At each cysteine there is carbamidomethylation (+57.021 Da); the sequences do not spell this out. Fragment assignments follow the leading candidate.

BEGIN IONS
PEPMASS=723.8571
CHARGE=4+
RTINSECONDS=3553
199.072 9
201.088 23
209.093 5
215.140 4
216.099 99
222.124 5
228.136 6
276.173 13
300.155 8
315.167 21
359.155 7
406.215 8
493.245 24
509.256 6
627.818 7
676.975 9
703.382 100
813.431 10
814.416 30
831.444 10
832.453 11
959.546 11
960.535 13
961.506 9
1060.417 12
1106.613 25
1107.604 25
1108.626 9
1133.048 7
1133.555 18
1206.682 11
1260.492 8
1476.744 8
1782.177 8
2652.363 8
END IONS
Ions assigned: 199.072 [b2-NH3]; 201.088 [internal AE]; 216.099 [b2]; 228.136 [internal QV]; 276.173 [internal FK]; 300.155 [internal VAE]; 315.167 [b3]; 359.155 [internal DDK]; 406.215 [y3]; 493.245 [y4]; 703.382 [y6]; 813.431 [y7-H2O]; 814.416 [y7-NH3]; 831.444 [y7]; 959.546 [y8]; 1106.613 [y9]; 1133.048 [y19^2]; 1133.555 [y19^2+i]
Putative peptide: SQVAELNDDDKDDEIVFKQPISCVK, probability 90%
PTMs: only the fixed ones; Calculated monoisotopic mass: 2891.3859 Da; Matched intensity: 73%; Species: Homo sapiens; Precursor neutral mass: 2891.399 Da; Order not shown by the fragments: S1-Q2, A4-L6, N7-V16, P20-I21, C23-K25

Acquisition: Species: Homo sapiens. Sample conditions: material: cultured colon cancer cells; method: Q Exactive LC-MS/MS. Enzyme used for proteolysis: trypsin. Method used for fragmentation: HCD.